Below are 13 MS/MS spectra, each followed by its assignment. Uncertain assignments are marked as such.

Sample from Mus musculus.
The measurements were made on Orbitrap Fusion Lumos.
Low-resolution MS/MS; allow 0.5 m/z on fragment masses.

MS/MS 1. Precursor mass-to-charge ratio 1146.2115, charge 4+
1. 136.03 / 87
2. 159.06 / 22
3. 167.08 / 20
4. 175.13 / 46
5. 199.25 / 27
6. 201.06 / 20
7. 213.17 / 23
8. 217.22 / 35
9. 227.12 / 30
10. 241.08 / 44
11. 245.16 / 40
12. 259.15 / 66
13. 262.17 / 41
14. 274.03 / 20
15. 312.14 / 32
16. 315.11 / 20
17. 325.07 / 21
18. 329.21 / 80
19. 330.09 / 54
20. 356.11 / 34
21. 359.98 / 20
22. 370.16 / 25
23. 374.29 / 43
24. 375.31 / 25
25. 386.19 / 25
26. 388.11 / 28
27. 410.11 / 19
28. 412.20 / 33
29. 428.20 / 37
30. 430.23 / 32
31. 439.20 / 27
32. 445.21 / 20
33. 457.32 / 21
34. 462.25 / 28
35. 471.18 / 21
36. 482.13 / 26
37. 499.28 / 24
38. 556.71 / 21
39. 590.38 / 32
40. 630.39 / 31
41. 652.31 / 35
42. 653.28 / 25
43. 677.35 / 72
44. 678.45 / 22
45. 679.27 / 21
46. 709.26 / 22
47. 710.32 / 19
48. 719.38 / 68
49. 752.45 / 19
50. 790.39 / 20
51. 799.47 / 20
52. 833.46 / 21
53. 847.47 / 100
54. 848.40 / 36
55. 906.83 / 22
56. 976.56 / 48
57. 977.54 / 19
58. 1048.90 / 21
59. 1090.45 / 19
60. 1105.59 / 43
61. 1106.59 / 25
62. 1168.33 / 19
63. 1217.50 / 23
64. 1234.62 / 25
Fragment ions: none made
Call: unidentified

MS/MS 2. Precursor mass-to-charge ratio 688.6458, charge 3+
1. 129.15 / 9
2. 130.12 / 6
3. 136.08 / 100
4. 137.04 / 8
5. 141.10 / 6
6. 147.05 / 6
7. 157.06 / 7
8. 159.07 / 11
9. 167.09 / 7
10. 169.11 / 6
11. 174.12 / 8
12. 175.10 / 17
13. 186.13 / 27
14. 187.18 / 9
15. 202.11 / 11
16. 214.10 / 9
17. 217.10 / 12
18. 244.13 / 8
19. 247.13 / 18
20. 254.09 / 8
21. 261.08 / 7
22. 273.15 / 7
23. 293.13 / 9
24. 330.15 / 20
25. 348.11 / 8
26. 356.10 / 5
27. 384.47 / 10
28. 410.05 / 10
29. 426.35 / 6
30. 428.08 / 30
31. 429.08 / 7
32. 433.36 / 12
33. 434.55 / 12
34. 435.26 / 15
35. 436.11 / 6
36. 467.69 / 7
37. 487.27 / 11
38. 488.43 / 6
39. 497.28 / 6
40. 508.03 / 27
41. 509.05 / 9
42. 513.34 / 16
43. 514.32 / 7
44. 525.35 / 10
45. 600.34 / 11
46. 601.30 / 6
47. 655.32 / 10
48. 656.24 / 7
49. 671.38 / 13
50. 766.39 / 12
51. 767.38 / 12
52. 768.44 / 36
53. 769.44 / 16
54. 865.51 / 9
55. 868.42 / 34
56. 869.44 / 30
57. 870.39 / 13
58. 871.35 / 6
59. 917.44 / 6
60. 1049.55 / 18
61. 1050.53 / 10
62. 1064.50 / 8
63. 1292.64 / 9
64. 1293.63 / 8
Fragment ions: 175.10: y1+ +R; 513.34: y4+ +PLQ; 600.34: y5+ +S; 671.38: y6+ +A; 768.44: y7+ +P; 865.51: y8+ +P; 433.36: y8++; 202.11: b2+ +NS; 273.15: b3+ +A; 330.15: b4+ +G; 917.44: b10+; 157.06: y1-H2O+; 467.69: y9-H3PO4++; 1049.55: y10-H3PO4+; 525.35: y10-H3PO4++; 1292.64: y12-H3PO4+; 174.12: a2+; 159.07: imm W; 514.32: y4+ isotope; 601.30: y5+ isotope; 769.44: y7+ isotope; 1050.53: y10-H3PO4+ isotope; 1293.63: y12-H3PO4+ isotope
Call: NSAGGTSVGWDS(ph)PPASPLQR [almost certain, 98%]
Theoretical neutral mass: 2062.9109 Da; Explained intensity: 33%

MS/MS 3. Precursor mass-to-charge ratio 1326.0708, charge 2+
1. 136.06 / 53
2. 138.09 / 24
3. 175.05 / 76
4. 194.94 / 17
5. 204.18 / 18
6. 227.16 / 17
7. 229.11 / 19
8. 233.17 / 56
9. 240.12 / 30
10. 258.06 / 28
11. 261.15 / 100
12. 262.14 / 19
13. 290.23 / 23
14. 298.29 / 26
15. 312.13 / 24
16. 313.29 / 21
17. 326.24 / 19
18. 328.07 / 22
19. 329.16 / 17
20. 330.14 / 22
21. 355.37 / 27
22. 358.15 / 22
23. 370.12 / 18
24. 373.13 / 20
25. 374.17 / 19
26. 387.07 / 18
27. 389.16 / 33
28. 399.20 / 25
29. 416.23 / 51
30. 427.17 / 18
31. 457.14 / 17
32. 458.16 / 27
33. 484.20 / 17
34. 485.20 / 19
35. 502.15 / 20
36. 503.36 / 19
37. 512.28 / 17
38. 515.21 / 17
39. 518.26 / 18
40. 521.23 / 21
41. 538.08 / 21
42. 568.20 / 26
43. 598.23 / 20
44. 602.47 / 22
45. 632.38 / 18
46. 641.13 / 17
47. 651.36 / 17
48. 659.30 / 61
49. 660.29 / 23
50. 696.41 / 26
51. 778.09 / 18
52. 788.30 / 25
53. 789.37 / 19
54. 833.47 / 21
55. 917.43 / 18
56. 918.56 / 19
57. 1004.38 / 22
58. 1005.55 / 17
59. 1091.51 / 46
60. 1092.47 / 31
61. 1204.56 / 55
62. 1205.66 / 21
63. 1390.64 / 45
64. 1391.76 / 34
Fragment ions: 175.05: y1+ +R; 290.23: y2+ +D; 457.14: y3+ +S(ph); 261.15: b2+ +LF; 521.23: b4+ +ME; 778.09: b6+ +QE; 416.23: y4-H3PO4+; 515.21: y5-H3PO4+; 659.30: y7-H3PO4+; 788.30: y8-H3PO4+; 917.43: y9-H3PO4+; 1004.38: y10-H3PO4+; 1091.51: y11-H3PO4+; 1204.56: y12-H3PO4+; 1390.64: y14-H3PO4+; 632.38: b5-NH3+; 233.17: a2+; 660.29: y7-H3PO4+ isotope; 1005.55: y10-H3PO4+ isotope; 1092.47: y11-H3PO4+ isotope; 1205.66: y12-H3PO4+ isotope; 1391.76: y14-H3PO4+ isotope
Call: LFMEQEDVGLGELSSEEGSVGS(ph)DR picked at isotope +1 [highly likely, 95%]
Theoretical neutral mass: 2649.1153 Da; Explained intensity: 46%

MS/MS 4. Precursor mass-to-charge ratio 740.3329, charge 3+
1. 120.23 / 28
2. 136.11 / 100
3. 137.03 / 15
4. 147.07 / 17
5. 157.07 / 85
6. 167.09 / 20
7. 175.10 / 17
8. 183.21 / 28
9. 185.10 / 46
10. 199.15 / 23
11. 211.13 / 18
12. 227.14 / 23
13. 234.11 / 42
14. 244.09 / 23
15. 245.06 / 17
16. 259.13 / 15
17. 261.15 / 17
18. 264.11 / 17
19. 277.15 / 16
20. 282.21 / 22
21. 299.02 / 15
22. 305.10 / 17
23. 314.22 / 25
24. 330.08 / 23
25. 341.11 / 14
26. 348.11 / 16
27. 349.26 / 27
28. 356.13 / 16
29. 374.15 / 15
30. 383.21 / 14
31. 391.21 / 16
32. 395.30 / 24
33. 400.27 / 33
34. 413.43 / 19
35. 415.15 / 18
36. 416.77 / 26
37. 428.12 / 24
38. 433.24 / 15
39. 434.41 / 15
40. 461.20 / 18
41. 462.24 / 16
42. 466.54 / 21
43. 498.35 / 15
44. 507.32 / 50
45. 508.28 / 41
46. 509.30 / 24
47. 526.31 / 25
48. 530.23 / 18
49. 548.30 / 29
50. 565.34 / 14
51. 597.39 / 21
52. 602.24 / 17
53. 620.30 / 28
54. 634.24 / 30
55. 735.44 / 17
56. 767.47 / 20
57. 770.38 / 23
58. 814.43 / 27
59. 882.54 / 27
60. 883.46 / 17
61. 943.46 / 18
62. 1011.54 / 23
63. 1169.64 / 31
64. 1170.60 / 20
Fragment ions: 147.07: y1+ +K; 234.11: y2+ +S; 349.26: y3+ +D; 507.32: y5+ +SA; 620.30: y6+ +L; 767.47: y7+ +F; 882.54: y8+ +D; 1011.54: y9+ +E; 185.10: b2+ +SP; 282.21: b3+ +P; 395.30: b4+ +L; 565.34: b6+ +LG; 735.44: y13-H3PO4++; 167.09: b2-H2O+; 264.11: b3-H2O+; 157.07: a2+; 120.23: imm F; 136.11: imm Y; 883.46: y8+ isotope
Call: SPPLLGSES(ph)PYEDFLSADSK [highly likely, 90%]
Theoretical neutral mass: 2217.9719 Da; Explained intensity: 40%

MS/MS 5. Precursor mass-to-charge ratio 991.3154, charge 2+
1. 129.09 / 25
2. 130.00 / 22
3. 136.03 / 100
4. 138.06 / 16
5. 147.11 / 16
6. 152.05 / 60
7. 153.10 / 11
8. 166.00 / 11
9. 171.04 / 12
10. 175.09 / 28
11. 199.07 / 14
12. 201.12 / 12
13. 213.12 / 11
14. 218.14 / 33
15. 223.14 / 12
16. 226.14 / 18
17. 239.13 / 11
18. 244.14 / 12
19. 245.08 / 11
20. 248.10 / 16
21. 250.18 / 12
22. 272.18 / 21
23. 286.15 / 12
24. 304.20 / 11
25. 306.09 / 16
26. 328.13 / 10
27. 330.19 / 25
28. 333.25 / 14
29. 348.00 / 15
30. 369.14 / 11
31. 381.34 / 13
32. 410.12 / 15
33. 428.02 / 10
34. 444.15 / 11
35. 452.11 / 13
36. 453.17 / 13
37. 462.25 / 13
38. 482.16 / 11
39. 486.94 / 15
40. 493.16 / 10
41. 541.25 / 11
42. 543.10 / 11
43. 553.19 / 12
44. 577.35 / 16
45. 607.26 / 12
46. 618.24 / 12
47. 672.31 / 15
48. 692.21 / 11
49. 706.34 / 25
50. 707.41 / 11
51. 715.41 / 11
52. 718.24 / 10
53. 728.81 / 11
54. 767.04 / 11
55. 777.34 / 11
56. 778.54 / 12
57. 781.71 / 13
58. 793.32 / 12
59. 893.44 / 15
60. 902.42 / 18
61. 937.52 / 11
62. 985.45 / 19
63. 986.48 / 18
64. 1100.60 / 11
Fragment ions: 147.11: y1+ +K; 218.14: y2+ +A; 333.25: y3+ +D; 462.25: y4+ +E; 577.35: y5+ +D; 706.34: y6+ +E; 304.20: b3+ +ESS; 201.12: y2-NH3+; 902.42: y8-H3PO4+; 199.07: b2-H2O+; 286.15: b3-H2O+; 707.41: y6+ isotope
Call: ESSDS(ph)T(ph)NTT(ph)IEDEDAK [less likely, 30%]; else ESSDST(ph)NT(ph)T(ph)IEDEDAK [less likely, 15%]; else ESSDS(ph)TNT(ph)T(ph)IEDEDAK [less likely, 10%]; else ESSDS(ph)T(ph)NT(ph)TIEDEDAK [less likely, 5%]
Positional isomers that this scan does not fully resolve.

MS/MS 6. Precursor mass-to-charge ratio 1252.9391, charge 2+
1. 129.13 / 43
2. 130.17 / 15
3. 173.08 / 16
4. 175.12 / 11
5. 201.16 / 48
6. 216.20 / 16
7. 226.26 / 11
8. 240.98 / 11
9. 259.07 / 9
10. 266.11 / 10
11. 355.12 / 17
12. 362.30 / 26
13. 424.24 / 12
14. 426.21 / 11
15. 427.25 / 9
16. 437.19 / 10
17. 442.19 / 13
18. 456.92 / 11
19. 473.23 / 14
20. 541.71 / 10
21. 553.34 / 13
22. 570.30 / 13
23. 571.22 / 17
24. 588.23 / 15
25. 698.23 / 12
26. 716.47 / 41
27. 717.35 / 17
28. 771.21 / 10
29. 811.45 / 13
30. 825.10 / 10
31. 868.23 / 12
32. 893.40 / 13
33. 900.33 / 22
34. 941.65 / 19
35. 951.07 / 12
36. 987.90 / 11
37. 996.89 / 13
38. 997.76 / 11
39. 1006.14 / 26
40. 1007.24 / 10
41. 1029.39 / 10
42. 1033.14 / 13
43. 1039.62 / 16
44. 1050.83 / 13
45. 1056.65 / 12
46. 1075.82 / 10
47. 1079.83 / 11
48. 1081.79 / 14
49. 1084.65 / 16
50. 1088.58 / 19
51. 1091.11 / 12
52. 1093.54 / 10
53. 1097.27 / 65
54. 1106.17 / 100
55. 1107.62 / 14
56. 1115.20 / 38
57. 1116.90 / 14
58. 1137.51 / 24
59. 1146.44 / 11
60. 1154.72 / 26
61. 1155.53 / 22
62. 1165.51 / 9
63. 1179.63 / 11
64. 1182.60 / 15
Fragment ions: 362.30: y3+ +SKK; 716.47: y6+ +PQE; 1039.62: y8+ +RS(ph); 1154.72: y9+ +D; 1088.58: y18++; 201.16: b2+ +AE; 129.13: y1-H2O+; 941.65: y8-H3PO4+; 1056.65: y9-H3PO4+; 1137.51: y9-NH3+; 900.33: b9-H3PO4+; 1029.39: b10-H3PO4+; 173.08: a2+; 717.35: y6+ isotope; 1155.53: y9+ isotope
Call: AEEEGGS(ph)EEEGS(ph)DRS(ph)PQESKK [more likely than not, 80%]; else AEEEGGS(ph)EEEGS(ph)DRSPQES(ph)KK [less likely, 5%]; else AEEEGGSEEEGS(ph)DRS(ph)PQES(ph)KK [less likely, 5%]
Positional isomers that this scan does not fully resolve.

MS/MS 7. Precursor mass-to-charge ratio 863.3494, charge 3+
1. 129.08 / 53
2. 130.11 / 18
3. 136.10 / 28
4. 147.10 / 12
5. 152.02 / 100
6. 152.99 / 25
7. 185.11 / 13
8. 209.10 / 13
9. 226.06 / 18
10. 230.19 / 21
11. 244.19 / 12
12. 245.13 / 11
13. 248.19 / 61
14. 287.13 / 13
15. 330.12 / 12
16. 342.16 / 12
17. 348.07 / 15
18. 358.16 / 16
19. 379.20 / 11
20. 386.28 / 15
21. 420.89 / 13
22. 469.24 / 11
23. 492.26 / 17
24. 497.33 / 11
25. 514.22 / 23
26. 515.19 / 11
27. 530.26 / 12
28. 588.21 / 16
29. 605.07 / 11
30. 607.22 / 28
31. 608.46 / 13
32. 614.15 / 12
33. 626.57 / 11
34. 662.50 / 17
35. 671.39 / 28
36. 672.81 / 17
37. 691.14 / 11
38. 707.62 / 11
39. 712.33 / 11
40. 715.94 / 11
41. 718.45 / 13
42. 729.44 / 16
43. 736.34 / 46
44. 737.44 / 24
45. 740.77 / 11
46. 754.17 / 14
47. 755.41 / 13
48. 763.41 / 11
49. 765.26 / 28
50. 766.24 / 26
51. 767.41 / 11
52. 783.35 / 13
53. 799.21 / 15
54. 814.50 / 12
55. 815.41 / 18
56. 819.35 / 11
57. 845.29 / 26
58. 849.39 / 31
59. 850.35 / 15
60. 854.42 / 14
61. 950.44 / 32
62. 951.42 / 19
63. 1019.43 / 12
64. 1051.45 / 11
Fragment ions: none made
Call: no confident match

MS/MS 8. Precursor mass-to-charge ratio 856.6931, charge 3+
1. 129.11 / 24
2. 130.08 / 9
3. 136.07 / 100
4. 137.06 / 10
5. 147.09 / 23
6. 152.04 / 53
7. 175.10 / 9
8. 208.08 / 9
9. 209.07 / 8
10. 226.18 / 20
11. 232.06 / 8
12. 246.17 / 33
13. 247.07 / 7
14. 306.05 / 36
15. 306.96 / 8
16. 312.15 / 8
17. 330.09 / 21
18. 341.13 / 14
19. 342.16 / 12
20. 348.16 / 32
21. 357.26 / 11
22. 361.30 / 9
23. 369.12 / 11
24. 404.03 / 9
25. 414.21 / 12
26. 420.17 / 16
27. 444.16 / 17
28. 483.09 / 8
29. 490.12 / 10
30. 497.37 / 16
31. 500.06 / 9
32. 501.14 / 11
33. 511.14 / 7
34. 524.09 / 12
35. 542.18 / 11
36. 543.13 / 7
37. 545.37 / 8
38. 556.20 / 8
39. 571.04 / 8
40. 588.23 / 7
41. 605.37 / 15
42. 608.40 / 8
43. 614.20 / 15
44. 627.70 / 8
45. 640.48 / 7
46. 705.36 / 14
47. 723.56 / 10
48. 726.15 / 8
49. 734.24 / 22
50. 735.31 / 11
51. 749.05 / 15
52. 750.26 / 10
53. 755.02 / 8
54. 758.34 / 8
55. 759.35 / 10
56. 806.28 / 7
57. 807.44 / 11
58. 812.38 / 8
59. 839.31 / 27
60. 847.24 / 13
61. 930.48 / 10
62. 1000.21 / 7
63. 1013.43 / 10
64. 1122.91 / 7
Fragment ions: 147.09: y1+ +K; 246.17: y2+ +V; 361.30: y3+ +D; 490.12: y4+ +E; 605.37: y5+ +D; 734.24: y6+ +E; 847.24: y7+ +I; 226.18: b2+ +KP; 341.13: b3+ +D; 497.37: b5+ +GV; 129.11: y1-H2O+; 588.23: y5-NH3+; 930.48: y8-H3PO4+; 1122.91: y20-H3PO4++; 208.08: b2-H2O+; 608.40: b6-NH3+; 614.20: b12-H3PO4++; 812.38: b15-H3PO4++; 735.31: y6+ isotope
Call: KPDGVKESTESS(ph)NTT(ph)IEDEDVK [less likely, 20%]; else KPDGVKESTES(ph)SNTT(ph)IEDEDVK [less likely, 15%]; else KPDGVKES(ph)TESSNTT(ph)IEDEDVK [less likely, 10%]; else KPDGVKESTESS(ph)NT(ph)TIEDEDVK [less likely, 10%]
Positional isomers that this scan does not fully resolve.

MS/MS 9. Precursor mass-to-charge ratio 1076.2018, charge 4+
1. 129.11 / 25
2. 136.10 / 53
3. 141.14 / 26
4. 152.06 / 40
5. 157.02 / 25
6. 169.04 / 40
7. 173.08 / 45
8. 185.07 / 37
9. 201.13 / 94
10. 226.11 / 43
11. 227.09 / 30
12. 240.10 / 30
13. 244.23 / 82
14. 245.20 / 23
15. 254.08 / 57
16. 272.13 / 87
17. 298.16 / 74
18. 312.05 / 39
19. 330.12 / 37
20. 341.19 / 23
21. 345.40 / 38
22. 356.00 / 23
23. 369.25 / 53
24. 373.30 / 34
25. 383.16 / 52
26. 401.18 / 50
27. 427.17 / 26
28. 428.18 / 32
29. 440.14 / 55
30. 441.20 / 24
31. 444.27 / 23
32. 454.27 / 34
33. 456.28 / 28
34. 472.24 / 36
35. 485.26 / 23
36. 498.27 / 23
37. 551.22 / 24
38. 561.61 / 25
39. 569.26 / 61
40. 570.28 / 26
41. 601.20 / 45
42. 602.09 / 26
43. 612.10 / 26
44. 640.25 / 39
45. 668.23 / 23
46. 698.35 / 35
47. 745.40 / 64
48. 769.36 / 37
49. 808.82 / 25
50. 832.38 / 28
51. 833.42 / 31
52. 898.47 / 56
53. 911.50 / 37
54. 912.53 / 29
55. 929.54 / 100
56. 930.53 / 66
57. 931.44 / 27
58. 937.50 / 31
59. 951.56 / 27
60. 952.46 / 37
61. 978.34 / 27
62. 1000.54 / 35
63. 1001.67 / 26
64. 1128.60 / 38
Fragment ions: none made
Call: none found

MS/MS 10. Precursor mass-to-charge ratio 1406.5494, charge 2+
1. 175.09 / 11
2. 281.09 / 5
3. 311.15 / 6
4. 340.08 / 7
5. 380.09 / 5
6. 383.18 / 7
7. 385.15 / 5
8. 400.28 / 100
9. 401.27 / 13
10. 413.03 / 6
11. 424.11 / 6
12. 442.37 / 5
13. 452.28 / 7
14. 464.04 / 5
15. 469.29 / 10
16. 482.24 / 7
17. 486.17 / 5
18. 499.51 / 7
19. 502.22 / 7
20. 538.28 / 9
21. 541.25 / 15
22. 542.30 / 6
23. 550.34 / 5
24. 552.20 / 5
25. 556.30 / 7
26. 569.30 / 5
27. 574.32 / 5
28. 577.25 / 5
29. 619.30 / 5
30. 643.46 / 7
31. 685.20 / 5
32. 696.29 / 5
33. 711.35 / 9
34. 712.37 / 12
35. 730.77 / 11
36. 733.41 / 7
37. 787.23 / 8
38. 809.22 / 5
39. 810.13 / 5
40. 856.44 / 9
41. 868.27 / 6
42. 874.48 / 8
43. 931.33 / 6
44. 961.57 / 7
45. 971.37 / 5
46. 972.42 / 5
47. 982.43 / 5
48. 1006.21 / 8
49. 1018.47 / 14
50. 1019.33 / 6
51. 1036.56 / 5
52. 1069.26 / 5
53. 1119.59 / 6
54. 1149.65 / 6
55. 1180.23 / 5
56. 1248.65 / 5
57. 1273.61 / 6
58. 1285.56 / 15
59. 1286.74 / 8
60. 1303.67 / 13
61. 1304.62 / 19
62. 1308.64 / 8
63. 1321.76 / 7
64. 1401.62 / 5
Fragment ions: none made
Call: no confident match

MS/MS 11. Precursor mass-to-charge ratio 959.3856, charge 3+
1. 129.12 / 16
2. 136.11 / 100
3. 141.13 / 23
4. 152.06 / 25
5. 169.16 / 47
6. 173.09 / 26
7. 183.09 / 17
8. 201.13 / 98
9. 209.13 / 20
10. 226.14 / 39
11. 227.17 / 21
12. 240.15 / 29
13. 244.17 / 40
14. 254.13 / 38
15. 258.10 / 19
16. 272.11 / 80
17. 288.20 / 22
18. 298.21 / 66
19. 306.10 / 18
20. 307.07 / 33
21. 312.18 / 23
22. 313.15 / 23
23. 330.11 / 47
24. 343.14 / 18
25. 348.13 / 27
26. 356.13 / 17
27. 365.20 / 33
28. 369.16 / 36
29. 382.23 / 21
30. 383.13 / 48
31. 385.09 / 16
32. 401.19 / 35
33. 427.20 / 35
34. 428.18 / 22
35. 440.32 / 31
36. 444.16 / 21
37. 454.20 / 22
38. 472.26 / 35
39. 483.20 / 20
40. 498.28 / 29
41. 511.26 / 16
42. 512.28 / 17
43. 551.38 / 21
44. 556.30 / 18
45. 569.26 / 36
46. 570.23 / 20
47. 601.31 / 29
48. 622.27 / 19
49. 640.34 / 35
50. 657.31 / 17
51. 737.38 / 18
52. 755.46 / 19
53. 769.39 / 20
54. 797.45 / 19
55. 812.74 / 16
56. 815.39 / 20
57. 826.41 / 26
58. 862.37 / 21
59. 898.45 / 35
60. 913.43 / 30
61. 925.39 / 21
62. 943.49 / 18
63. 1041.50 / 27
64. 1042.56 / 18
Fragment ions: 244.17: y2+ +PK; 498.28: y4+ +SS(ph); 427.20: y7++ +S(ph)ST; 201.13: b2+ +EA; 272.11: b3+ +A; 401.19: b4+ +E; 472.26: b5+ +A; 601.31: b6+ +E; 769.39: b8+ +PA; 129.12: y1-H2O+; 226.14: y2-H2O+; 313.15: y3-H3PO4+; 826.41: y8-H3PO4+; 913.43: y9-H3PO4+; 1041.50: y11-H3PO4+; 183.09: b2-H2O+; 254.13: b3-H2O+; 454.20: b5-H2O+; 173.09: a2+; 1042.56: y11-H3PO4+ isotope
Call: EAAEAEPAEPSSPAAEAEGASAS(ph)STSS(ph)PK [more likely than not, 65%]; else EAAEAEPAEPSSPAAEAEGAS(ph)ASSTSS(ph)PK [less likely, 10%]; else EAAEAEPAEPSSPAAEAEGASAS(ph)STS(ph)SPK [less likely, 5%]
Positional isomers that this scan does not fully resolve.

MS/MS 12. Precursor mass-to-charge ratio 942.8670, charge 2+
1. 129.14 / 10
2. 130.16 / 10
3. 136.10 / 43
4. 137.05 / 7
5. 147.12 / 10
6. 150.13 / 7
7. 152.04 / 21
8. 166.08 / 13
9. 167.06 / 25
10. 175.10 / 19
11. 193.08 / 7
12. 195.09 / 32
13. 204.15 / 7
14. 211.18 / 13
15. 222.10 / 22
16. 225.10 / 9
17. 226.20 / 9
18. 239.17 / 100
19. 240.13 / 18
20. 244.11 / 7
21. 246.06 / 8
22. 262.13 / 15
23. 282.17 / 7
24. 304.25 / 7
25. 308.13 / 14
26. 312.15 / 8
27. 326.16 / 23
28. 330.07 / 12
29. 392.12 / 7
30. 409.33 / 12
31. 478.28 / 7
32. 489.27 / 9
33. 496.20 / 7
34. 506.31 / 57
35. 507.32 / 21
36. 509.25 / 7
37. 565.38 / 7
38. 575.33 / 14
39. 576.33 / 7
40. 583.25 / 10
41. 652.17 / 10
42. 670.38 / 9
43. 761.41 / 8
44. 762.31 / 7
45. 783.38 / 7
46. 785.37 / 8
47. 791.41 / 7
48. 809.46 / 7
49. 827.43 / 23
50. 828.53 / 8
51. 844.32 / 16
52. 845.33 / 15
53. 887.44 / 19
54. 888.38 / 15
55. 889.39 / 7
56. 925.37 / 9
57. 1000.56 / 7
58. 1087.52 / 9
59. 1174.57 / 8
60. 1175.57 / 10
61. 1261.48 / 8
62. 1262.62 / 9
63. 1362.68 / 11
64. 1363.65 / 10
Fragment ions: none made
Call: not identified

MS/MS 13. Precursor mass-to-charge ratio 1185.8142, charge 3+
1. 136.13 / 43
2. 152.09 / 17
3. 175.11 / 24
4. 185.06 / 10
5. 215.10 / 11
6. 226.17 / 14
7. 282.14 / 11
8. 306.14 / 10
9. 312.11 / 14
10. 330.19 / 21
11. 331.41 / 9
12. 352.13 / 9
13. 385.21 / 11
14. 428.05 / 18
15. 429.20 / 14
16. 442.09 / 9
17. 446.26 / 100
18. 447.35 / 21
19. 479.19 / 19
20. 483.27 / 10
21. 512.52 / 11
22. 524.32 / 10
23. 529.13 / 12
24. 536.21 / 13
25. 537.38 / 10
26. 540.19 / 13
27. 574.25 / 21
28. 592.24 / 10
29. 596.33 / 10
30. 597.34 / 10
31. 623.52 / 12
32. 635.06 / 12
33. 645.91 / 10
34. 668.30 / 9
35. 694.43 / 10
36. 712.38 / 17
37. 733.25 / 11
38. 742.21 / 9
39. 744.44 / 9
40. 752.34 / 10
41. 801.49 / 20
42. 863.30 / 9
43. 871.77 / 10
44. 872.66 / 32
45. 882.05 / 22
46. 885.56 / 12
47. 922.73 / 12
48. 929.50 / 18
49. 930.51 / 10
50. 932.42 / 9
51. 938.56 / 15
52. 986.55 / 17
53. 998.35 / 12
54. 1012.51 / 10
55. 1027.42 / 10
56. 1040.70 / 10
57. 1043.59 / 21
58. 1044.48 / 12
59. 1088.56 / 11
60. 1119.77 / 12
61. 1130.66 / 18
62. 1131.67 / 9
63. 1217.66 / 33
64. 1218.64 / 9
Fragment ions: none made
Call: no confident match